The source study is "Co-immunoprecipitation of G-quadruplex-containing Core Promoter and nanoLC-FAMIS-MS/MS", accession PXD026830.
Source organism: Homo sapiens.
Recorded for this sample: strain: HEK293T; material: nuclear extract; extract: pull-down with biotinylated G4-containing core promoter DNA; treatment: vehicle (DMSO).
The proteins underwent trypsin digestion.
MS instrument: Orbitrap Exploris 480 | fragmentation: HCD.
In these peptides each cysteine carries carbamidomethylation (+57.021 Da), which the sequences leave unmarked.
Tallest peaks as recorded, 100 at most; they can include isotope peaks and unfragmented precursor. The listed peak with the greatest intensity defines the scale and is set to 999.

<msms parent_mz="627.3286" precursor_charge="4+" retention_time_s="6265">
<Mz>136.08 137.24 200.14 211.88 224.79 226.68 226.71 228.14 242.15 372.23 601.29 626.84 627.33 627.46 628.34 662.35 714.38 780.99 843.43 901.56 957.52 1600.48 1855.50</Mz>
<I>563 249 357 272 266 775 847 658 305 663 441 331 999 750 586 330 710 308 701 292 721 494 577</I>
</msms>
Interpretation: DKNSVNFKNIYVLQELDNPGAK
Confidence in the match: 60%
Peaks accounted for: 627.33 = precursor(4+), 714.38 = y7, 843.43 = y8, 372.23 = y4, 136.08 = Imm-Y, 601.29 = y6, 200.14 = y2-18, 662.35 = b11(2+)